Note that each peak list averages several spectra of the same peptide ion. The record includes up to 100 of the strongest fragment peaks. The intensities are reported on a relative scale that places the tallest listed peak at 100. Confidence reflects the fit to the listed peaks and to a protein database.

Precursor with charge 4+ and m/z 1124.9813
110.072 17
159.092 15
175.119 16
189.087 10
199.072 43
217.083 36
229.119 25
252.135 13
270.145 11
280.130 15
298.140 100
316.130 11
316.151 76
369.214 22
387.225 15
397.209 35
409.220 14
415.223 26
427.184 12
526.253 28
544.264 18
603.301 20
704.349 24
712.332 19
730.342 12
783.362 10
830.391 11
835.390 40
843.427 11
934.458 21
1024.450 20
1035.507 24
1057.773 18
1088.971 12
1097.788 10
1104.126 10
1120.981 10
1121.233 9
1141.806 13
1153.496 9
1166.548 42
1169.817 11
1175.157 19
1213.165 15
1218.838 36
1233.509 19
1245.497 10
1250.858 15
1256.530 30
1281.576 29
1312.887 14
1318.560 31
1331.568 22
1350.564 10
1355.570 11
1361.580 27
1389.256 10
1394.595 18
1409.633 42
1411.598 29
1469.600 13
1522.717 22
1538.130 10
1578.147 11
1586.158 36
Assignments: 175.119 [y(1)], 409.220 [y(3)], 603.301 [y(5)], 704.349 [y(6)], 835.390 [y(7)], 934.458 [y(8)], 1035.507 [y(9)], 1166.548 [y(10)], 1281.576 [y(11)], 1409.633 [y(12)], 1522.717 [y(13)], 830.391 [y(14)++], 1024.450 [y(18)++], 1088.971 [y(19)++], 1153.496 [y(20)++], 1233.509 [y(21)++], 1331.568 [y(23)++], 1411.598 [y(24)++], 1586.158 [y(27)++], 1057.773 [y(27)+++], 1175.157 [y(30)+++], 1218.838 [y(31)+++], 1256.530 [y(32)+++], 1318.560 [y(33)+++], 1361.580 [y(34)+++], 1394.595 [y(35)+++], 217.083 [b(2)], 316.151 [b(3)], 415.223 [b(4)], 544.264 [b(5)], 730.342 [b(6)], 843.427 [b(7)], 199.072 [b(2)-H2O], 298.140 [b(3)-H2O], 397.209 [b(4)-H2O], 526.253 [b(5)-H2O], 189.087 [a(2)], 387.225 [a(4)], 229.119 [int VE], 316.130 [int EW], 427.184 [int MTGH], 110.072 [imm(H)], 159.092 [imm(W)]
Peptide call: ESVVEWLMTNHPHDC(cam)PVC(cam)EEGGNC(cam)HLQDMTVMTGHSFR - 99%
Modified residues: carbamidomethylation on C15, carbamidomethylation on C18 and carbamidomethylation on C24 | Matched intensity: 81% | Source protein: NADH-quinone oxidoreductase subunit G (nuoG, P33602) | Taxon: Escherichia coli | Residues the ladder does not order: E1-S2, T9-H11, P12-D14, P16-V17, G21-C24, G34-H35, S36-F37

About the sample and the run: organism=Escherichia coli. The peptide ions were fragmented by HCD.